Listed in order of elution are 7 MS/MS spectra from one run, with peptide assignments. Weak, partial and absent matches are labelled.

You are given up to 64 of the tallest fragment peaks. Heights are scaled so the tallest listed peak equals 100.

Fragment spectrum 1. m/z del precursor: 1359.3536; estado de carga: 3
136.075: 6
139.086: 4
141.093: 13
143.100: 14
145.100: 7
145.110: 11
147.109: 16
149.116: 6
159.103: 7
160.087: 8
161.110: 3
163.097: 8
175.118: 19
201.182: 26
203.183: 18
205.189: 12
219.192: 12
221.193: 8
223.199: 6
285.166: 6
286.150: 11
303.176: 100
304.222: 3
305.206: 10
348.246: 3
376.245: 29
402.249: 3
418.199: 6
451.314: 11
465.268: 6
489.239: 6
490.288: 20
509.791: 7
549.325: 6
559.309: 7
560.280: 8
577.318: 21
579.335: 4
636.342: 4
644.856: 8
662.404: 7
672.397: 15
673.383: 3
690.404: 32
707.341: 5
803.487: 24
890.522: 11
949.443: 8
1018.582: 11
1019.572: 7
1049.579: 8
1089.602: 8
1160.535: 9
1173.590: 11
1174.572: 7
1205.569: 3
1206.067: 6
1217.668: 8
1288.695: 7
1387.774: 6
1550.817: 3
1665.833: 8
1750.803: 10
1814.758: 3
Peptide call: (+304.21)-ANSLISGAAQAVYN(+0.98)K(+304.21)YPYTTQM(+15.99)QGANFAADQR with an M+1 precursor [more likely than not]
Observed mass: 4075.039 Da (M+1 peak)
Fragment ions:
136.075: 6 = imm. Y
139.086: 4 = ?
141.093: 13 = ?
143.100: 14 = ?
145.100: 7 = ?
145.110: 11 = ?
147.109: 16 = ?
149.116: 6 = ?
159.103: 7 = ?
160.087: 8 = ?
161.110: 3 = ?
163.097: 8 = ?
175.118: 19 = y1+
201.182: 26 = ?
203.183: 18 = ?
205.189: 12 = ?
219.192: 12 = ?
221.193: 8 = ?
223.199: 6 = ?
285.166: 6 = y2-H2O+
286.150: 11 = y2-NH3+
303.176: 100 = y2+
304.222: 3 = ?
305.206: 10 = ?
348.246: 3 = a1+
376.245: 29 = b1+
402.249: 3 = ?
418.199: 6 = y3+
451.314: 11 = ?
465.268: 6 = ?
489.239: 6 = y4+
490.288: 20 = b2+
509.791: 7 = ?
549.325: 6 = a3+
559.309: 7 = b3-H2O+
560.280: 8 = y5+
577.318: 21 = b3+
579.335: 4 = ?
636.342: 4 = ?
644.856: 8 = ?
662.404: 7 = a4+
672.397: 15 = b4-H2O+
673.383: 3 = b4-NH3+
690.404: 32 = b4+
707.341: 5 = y6+
803.487: 24 = b5+
890.522: 11 = b6+
949.443: 8 = y9+
1018.582: 11 = b8+
1019.572: 7 = ?
1049.579: 8 = b15++
1089.602: 8 = b9+
1160.535: 9 = y11-CH4SO+
1173.590: 11 = y18-CH4SO++
1174.572: 7 = ?
1205.569: 3 = y18++
1206.067: 6 = y18++ iso1
1217.668: 8 = b10+
1288.695: 7 = b11+
1387.774: 6 = b12+
1550.817: 3 = b13+
1665.833: 8 = b14+
1750.803: 10 = y16-CH4SO+
1814.758: 3 = ?

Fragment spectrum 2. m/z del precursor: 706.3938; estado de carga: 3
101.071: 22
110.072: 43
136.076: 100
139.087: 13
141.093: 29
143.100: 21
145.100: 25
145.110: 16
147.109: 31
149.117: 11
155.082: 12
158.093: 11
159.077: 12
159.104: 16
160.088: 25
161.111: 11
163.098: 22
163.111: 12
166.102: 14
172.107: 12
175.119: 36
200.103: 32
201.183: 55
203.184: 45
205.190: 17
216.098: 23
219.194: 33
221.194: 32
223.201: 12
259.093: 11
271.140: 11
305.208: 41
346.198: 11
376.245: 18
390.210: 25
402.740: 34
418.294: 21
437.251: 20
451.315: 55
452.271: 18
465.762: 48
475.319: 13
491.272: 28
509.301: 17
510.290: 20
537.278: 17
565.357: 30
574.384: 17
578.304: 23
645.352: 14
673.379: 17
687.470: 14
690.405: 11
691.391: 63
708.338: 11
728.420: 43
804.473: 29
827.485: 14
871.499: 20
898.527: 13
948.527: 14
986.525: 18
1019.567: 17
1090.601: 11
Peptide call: (+304.21)-AN(+0.98)SLISGAAQAVYNK(+304.21) with an M+1 precursor [more likely than not]; or (+304.21)-AN(+0.98)SLISGAAQ(+0.98)AVYNK(+304.21) [less likely]
The extra dalton could be deamidation or an isotope peak.
Observed mass: 2116.160 Da (M+1 peak)
Fragment ions (top candidate):
101.071: 22 = imm. Q
110.072: 43 = ?
136.076: 100 = imm. Y
139.087: 13 = ?
141.093: 29 = ?
143.100: 21 = ?
145.100: 25 = ?
145.110: 16 = ?
147.109: 31 = ?
149.117: 11 = ?
155.082: 12 = ?
158.093: 11 = ?
159.077: 12 = ?
159.104: 16 = ?
160.088: 25 = ?
161.111: 11 = ?
163.098: 22 = ?
163.111: 12 = ?
166.102: 14 = ?
172.107: 12 = ?
175.119: 36 = ?
200.103: 32 = int(GAA)
201.183: 55 = ?
203.184: 45 = ?
205.190: 17 = ?
216.098: 23 = int(SGA)
219.194: 33 = ?
221.194: 32 = ?
223.201: 12 = ?
259.093: 11 = ?
271.140: 11 = int(AAQ)
305.208: 41 = cleaved tag
346.198: 11 = ?
376.245: 18 = b1+
390.210: 25 = ?
402.740: 34 = ?
418.294: 21 = ?
437.251: 20 = ?
451.315: 55 = y1+
452.271: 18 = ?
465.762: 48 = ?
475.319: 13 = ?
491.272: 28 = b2+
509.301: 17 = ?
510.290: 20 = ?
537.278: 17 = ?
565.357: 30 = y2+
574.384: 17 = ?
578.304: 23 = b3+
645.352: 14 = ?
673.379: 17 = b4-H2O+
687.470: 14 = ?
690.405: 11 = ?
691.391: 63 = b4+
708.338: 11 = ?
728.420: 43 = y3+
804.473: 29 = b5+
827.485: 14 = y4+
871.499: 20 = ?
898.527: 13 = y5+
948.527: 14 = b7+
986.525: 18 = ?
1019.567: 17 = b8+
1090.601: 11 = b9+

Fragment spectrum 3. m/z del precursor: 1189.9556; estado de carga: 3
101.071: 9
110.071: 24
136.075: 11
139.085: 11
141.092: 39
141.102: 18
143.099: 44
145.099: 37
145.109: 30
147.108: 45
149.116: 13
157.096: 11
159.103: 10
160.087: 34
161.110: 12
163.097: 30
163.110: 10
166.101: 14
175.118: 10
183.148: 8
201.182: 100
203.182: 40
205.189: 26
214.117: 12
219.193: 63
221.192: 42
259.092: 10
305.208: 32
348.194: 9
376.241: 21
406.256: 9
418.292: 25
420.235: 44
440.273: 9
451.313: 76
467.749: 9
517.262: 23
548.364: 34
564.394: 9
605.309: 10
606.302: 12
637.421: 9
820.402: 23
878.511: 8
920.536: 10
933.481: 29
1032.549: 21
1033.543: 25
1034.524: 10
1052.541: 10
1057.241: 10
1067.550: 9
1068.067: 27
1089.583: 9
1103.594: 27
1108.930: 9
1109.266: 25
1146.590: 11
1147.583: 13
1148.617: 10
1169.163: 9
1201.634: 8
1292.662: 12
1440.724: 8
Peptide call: (+304.21)-TETWQTIQFPSSESAIALAGHQ(+0.98)EANLK(+304.21) with an M+1 precursor [about even]; or (+304.21)-TETWQTIQFPSSESAIALAGHQEANLK(+304.21) with an M+2 precursor [less likely]
The extra dalton could be deamidation or an isotope peak.
Observed mass: 3566.845 Da (M+1 peak)
Fragment ions (top candidate):
101.071: 9 = imm. Q
110.071: 24 = imm. H
136.075: 11 = ?
139.085: 11 = ?
141.092: 39 = ?
141.102: 18 = ?
143.099: 44 = ?
145.099: 37 = ?
145.109: 30 = ?
147.108: 45 = ?
149.116: 13 = ?
157.096: 11 = ?
159.103: 10 = ?
160.087: 34 = ?
161.110: 12 = ?
163.097: 30 = ?
163.110: 10 = ?
166.101: 14 = ?
175.118: 10 = ?
183.148: 8 = ?
201.182: 100 = ?
203.182: 40 = ?
205.189: 26 = ?
214.117: 12 = ?
219.193: 63 = ?
221.192: 42 = ?
259.092: 10 = ?
305.208: 32 = cleaved tag
348.194: 9 = ?
376.241: 21 = ?
406.256: 9 = b1+
418.292: 25 = ?
420.235: 44 = ?
440.273: 9 = ?
451.313: 76 = y1+
467.749: 9 = ?
517.262: 23 = ?
548.364: 34 = ?
564.394: 9 = y2+
605.309: 10 = ?
606.302: 12 = ?
637.421: 9 = ?
820.402: 23 = ?
878.511: 8 = y5+
920.536: 10 = ?
933.481: 29 = ?
1032.549: 21 = ?
1033.543: 25 = ?
1034.524: 10 = ?
1052.541: 10 = ?
1057.241: 10 = ?
1067.550: 9 = ?
1068.067: 27 = ?
1089.583: 9 = ?
1103.594: 27 = ?
1108.930: 9 = ?
1109.266: 25 = ?
1146.590: 11 = b7-H2O+
1147.583: 13 = b7-NH3+
1148.617: 10 = ?
1169.163: 9 = ?
1201.634: 8 = y8+
1292.662: 12 = b8+
1440.724: 8 = ?

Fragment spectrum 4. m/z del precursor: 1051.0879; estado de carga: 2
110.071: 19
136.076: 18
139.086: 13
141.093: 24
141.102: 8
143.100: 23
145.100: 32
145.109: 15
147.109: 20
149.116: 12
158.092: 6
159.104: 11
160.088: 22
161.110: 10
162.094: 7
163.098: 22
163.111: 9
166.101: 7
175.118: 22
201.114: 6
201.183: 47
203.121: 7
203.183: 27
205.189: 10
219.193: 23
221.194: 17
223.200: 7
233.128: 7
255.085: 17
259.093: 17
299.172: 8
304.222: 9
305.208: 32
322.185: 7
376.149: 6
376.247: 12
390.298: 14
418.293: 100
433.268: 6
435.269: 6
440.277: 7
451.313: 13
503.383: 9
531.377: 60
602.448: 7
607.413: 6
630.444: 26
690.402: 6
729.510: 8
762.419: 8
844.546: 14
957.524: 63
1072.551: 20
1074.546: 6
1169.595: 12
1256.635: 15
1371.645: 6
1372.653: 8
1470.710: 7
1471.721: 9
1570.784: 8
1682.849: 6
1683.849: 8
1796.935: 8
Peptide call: (+304.21)-LLVVDSPN(+0.98)SHNLAIFR with an M+1 precursor [highly likely]
Explained intensity: 47% | Observed mass: 2100.161 Da (M+1 peak)
Fragment ions:
110.071: 19 = imm. H
136.076: 18 = ?
139.086: 13 = ?
141.093: 24 = ?
141.102: 8 = ?
143.100: 23 = ?
145.100: 32 = ?
145.109: 15 = ?
147.109: 20 = ?
149.116: 12 = ?
158.092: 6 = y1-NH3+
159.104: 11 = ?
160.088: 22 = ?
161.110: 10 = ?
162.094: 7 = ?
163.098: 22 = ?
163.111: 9 = ?
166.101: 7 = ?
175.118: 22 = y1+
201.114: 6 = ?
201.183: 47 = ?
203.121: 7 = ?
203.183: 27 = ?
205.189: 10 = ?
219.193: 23 = ?
221.194: 17 = ?
223.200: 7 = ?
233.128: 7 = ?
255.085: 17 = ?
259.093: 17 = ?
299.172: 8 = ?
304.222: 9 = ?
305.208: 32 = cleaved tag
322.185: 7 = y2+
376.149: 6 = ?
376.247: 12 = ?
390.298: 14 = a1+
418.293: 100 = b1+
433.268: 6 = ?
435.269: 6 = y3+
440.277: 7 = ?
451.313: 13 = ?
503.383: 9 = a2+
531.377: 60 = b2+
602.448: 7 = a3+
607.413: 6 = ?
630.444: 26 = b3+
690.402: 6 = ?
729.510: 8 = b4+
762.419: 8 = ?
844.546: 14 = b5+
957.524: 63 = y8+
1072.551: 20 = y9+
1074.546: 6 = ?
1169.595: 12 = y10+
1256.635: 15 = y11+
1371.645: 6 = y12+
1372.653: 8 = y12+ iso1
1470.710: 7 = y13+
1471.721: 9 = y13+ iso1
1570.784: 8 = ?
1682.849: 6 = y15+
1683.849: 8 = y15+ iso1
1796.935: 8 = ?

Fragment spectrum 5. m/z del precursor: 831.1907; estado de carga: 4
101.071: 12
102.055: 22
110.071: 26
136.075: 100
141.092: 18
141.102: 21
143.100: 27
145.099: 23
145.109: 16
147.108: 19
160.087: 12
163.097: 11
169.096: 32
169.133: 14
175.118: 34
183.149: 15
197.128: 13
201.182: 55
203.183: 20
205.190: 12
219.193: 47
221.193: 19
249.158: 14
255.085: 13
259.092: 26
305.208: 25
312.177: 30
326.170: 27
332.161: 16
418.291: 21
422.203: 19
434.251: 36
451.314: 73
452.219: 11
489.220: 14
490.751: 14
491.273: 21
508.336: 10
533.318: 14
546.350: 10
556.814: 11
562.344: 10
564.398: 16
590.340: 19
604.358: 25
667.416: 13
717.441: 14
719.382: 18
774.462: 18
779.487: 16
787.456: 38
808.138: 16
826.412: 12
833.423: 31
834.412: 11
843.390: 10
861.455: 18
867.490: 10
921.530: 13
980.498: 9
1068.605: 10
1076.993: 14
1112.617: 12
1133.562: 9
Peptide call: (+304.21)-EVAIGFFPADHYIGDQEAYINTLK(+304.21) with an M+2 precursor [more likely than not]; or (+304.21)-EVAIGFFPADHYIGDQ(+0.98)EAYINTLK(+304.21) with an M+1 precursor [less likely]
The extra dalton could be deamidation or an isotope peak.
Observed mass: 3320.734 Da (M+2 peak)
Fragment ions (top candidate):
101.071: 12 = imm. Q
102.055: 22 = imm. E
110.071: 26 = imm. H
136.075: 100 = imm. Y
141.092: 18 = ?
141.102: 21 = ?
143.100: 27 = ?
145.099: 23 = ?
145.109: 16 = ?
147.108: 19 = ?
160.087: 12 = ?
163.097: 11 = ?
169.096: 32 = ?
169.133: 14 = ?
175.118: 34 = ?
183.149: 15 = ?
197.128: 13 = ?
201.182: 55 = ?
203.183: 20 = ?
205.190: 12 = ?
219.193: 47 = ?
221.193: 19 = ?
249.158: 14 = ?
255.085: 13 = ?
259.092: 26 = ?
305.208: 25 = cleaved tag
312.177: 30 = ?
326.170: 27 = ?
332.161: 16 = ?
418.291: 21 = ?
422.203: 19 = ?
434.251: 36 = b1+
451.314: 73 = y1+
452.219: 11 = ?
489.220: 14 = ?
490.751: 14 = ?
491.273: 21 = ?
508.336: 10 = ?
533.318: 14 = b2+
546.350: 10 = ?
556.814: 11 = ?
562.344: 10 = ?
564.398: 16 = y2+
590.340: 19 = ?
604.358: 25 = b3+
667.416: 13 = ?
717.441: 14 = b4+
719.382: 18 = ?
774.462: 18 = b5+
779.487: 16 = y4+
787.456: 38 = ?
808.138: 16 = ?
826.412: 12 = b12++
833.423: 31 = ?
834.412: 11 = ?
843.390: 10 = ?
861.455: 18 = ?
867.490: 10 = ?
921.530: 13 = b6+
980.498: 9 = ?
1068.605: 10 = b7+
1076.993: 14 = ?
1112.617: 12 = ?
1133.562: 9 = ?

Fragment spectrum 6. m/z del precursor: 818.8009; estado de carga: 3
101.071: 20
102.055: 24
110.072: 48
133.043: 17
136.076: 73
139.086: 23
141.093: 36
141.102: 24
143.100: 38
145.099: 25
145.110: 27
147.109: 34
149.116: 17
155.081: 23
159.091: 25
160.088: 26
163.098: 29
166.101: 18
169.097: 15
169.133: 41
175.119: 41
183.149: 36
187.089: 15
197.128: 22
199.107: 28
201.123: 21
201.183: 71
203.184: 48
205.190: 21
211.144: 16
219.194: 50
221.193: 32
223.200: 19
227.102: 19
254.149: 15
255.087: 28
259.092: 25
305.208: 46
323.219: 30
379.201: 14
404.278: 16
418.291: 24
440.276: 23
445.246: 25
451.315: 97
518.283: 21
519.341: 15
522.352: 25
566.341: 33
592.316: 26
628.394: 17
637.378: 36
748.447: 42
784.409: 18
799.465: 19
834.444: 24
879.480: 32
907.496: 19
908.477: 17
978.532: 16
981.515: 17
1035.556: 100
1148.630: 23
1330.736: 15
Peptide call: (+304.21)-TLTGTEAGILSILNQADK(+304.21) with an M+1 precursor [highly likely]; or (+304.21)-TLTGTEAGILSILN(+0.98)QADK(+304.21) [less likely]
The extra dalton could be deamidation or an isotope peak.
Explained intensity: 25% | Observed mass: 2453.381 Da (M+1 peak)
Fragment ions (top candidate):
101.071: 20 = imm. Q
102.055: 24 = imm. E
110.072: 48 = ?
133.043: 17 = ?
136.076: 73 = ?
139.086: 23 = ?
141.093: 36 = ?
141.102: 24 = ?
143.100: 38 = ?
145.099: 25 = ?
145.110: 27 = ?
147.109: 34 = ?
149.116: 17 = ?
155.081: 23 = ?
159.091: 25 = ?
160.088: 26 = ?
163.098: 29 = ?
166.101: 18 = ?
169.097: 15 = ?
169.133: 41 = ?
175.119: 41 = ?
183.149: 36 = ?
187.089: 15 = ?
197.128: 22 = ?
199.107: 28 = ?
201.123: 21 = ?
201.183: 71 = ?
203.184: 48 = ?
205.190: 21 = ?
211.144: 16 = ?
219.194: 50 = ?
221.193: 32 = ?
223.200: 19 = ?
227.102: 19 = ?
254.149: 15 = ?
255.087: 28 = ?
259.092: 25 = ?
305.208: 46 = cleaved tag
323.219: 30 = ?
379.201: 14 = ?
404.278: 16 = ?
418.291: 24 = ?
440.276: 23 = ?
445.246: 25 = ?
451.315: 97 = y1+
518.283: 21 = ?
519.341: 15 = b2+
522.352: 25 = ?
566.341: 33 = y2+
592.316: 26 = ?
628.394: 17 = ?
637.378: 36 = y3+
748.447: 42 = ?
784.409: 18 = ?
799.465: 19 = ?
834.444: 24 = ?
879.480: 32 = y5+
907.496: 19 = b6+
908.477: 17 = ?
978.532: 16 = b7+
981.515: 17 = ?
1035.556: 100 = b8+
1148.630: 23 = b9+
1330.736: 15 = b11-H2O+

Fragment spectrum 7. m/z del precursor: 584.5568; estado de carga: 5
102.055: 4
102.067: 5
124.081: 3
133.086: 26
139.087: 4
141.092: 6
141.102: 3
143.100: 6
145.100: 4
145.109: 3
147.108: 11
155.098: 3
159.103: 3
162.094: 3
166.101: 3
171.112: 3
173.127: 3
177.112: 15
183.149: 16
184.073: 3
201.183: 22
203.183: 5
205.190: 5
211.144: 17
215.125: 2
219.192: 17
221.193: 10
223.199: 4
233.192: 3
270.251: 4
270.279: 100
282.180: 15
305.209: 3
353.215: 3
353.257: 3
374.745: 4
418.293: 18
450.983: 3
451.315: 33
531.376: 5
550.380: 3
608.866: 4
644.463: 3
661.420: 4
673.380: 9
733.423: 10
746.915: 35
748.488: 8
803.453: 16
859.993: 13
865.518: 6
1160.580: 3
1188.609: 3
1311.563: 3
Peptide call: (+304.21)-LLIVSDRDEFILPLAVAPTVK(+304.21) with an M+1 precursor [almost certain]
Explained intensity: 33% | Observed mass: 2917.748 Da (M+1 peak)
Fragment ions:
102.055: 4 = imm. E
102.067: 5 = ?
124.081: 3 = ?
133.086: 26 = ?
139.087: 4 = ?
141.092: 6 = ?
141.102: 3 = ?
143.100: 6 = ?
145.100: 4 = ?
145.109: 3 = ?
147.108: 11 = ?
155.098: 3 = ?
159.103: 3 = ?
162.094: 3 = ?
166.101: 3 = ?
171.112: 3 = ?
173.127: 3 = ?
177.112: 15 = ?
183.149: 16 = ?
184.073: 3 = ?
201.183: 22 = ?
203.183: 5 = ?
205.190: 5 = ?
211.144: 17 = ?
215.125: 2 = ?
219.192: 17 = ?
221.193: 10 = ?
223.199: 4 = ?
233.192: 3 = ?
270.251: 4 = ?
270.279: 100 = ?
282.180: 15 = int(PLA)
305.209: 3 = cleaved tag
353.215: 3 = ?
353.257: 3 = ?
374.745: 4 = y4++
418.293: 18 = b1+
450.983: 3 = ?
451.315: 33 = y1+
531.376: 5 = b2+
550.380: 3 = y2+
608.866: 4 = b8++
644.463: 3 = b3+
661.420: 4 = ?
673.380: 9 = b9++
733.423: 10 = ?
746.915: 35 = b10++
748.488: 8 = y4+
803.453: 16 = b11++
859.993: 13 = b12++
865.518: 6 = ?
1160.580: 3 = ?
1188.609: 3 = ?
1311.563: 3 = ?

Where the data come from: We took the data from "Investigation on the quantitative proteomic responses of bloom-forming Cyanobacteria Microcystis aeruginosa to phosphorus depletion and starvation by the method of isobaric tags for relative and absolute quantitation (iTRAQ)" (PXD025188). Material from Microcystis aeruginosa was analysed. Sample details: strain: FACHB-905; material: cells; medium: BG-11 with varied phosphorus; time: 7 days; mixed conditions: phosphorus 5.4 mg/L (2 replicates), 0.054 mg/L (3 replicates), 0 mg/L (3 replicates); fraction: SCX fraction 9. Proteins were subjected to digestion with trypsin. Instrument used: Q Exactive HF. Fragmentation used: HCD.